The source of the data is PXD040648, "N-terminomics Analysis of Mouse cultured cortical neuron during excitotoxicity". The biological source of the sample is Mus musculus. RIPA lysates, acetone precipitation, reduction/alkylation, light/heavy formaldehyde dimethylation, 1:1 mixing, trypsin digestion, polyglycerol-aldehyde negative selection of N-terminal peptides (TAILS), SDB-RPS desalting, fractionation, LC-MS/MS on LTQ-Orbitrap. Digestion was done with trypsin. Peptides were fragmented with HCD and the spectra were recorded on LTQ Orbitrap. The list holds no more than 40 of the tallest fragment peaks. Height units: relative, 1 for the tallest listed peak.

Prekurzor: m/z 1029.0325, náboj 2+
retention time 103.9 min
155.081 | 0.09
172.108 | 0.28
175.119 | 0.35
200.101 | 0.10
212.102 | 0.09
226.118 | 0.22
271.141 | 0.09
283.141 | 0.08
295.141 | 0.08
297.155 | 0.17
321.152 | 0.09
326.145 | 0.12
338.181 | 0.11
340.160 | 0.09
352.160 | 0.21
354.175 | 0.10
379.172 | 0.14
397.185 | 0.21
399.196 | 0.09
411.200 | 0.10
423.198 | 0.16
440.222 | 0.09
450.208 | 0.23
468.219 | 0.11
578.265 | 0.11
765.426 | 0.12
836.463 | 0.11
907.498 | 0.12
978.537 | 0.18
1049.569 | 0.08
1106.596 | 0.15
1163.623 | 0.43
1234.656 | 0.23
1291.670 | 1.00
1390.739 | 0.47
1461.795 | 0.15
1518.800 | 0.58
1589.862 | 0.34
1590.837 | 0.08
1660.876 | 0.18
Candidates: {"GGGPGAAAGAVGAGGAAAASGLAVYR": "99%"}
PTMs: none
Formula: C87H141N29O29
Error: +2.6 ppm
Bonds covered: 17 of 25
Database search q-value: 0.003
Source protein: SWI/SNF complex subunit SMARCC1 (Smarcc1, P97496)
Termini: one end was not made by the enzyme
Assignments: internal GP at 155.081; y1+ at 175.119; internal GAA at 200.101; internal GGP at 212.102; internal PGA at 226.118; internal GAAA at 271.141; internal GPGA at 283.141; internal PGAA at 297.155; y2-NH3+ at 321.152; b5+ at 326.145; y2+ at 338.181; b6-H2O+ at 379.172; b6+ at 397.185; a7+ at 440.222; b7-H2O+ at 450.208; b7+ at 468.219; b9-H2O+ at 578.265; y7+ at 765.426; y8+ at 836.463; y9+ at 907.498; y10+ at 978.537; y11+ at 1049.569; y12+ at 1106.596; y13+ at 1163.623; y14+ at 1234.656; y15+ at 1291.670; y16+ at 1390.739; y17+ at 1461.795; y18+ at 1518.800; y19+ at 1589.862; y20+ at 1660.876